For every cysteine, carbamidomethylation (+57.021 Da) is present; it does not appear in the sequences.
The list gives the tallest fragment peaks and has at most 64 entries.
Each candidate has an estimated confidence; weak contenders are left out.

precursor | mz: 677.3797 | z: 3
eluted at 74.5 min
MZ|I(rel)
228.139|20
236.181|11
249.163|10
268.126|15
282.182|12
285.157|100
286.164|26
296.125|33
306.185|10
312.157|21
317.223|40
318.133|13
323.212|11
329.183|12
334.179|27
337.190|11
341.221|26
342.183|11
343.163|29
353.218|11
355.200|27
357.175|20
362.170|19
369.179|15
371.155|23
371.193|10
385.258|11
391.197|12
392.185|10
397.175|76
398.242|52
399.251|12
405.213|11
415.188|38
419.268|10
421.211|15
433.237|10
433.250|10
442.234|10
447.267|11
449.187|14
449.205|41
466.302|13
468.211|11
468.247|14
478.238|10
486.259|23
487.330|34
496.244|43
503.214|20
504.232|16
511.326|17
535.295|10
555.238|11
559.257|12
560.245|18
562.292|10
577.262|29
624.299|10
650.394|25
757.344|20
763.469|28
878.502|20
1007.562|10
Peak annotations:
b3-NH3: 268.126
b3: 285.157
y3: 317.223
int. SET: 318.133
int. TVQ: 329.183
int. IYG: 334.179
int. NLL: 341.221
int. VQD: 343.163
int. DIY: 392.185
b4: 398.242
int. PSET: 415.188
int. YGIV: 433.250
int. DIYG: 449.205
y5: 487.330
b5: 511.326
y6: 650.394
y7: 763.469
y8: 878.502
b10-NH3: 1007.562
Match: AVNLLPSETVQDIYGIVAK
Confidence: 90%
Other candidates: none in contention
Formula: C92H152N22O29
Precursor mass error: +3.8 ppm
Precursor neutral mass: 2029.117 Da
Residues whose order the peaks leave open: A1-N3, P6-Q11, G15-I16, V17-K19

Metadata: Enzyme used for proteolysis: trypsin.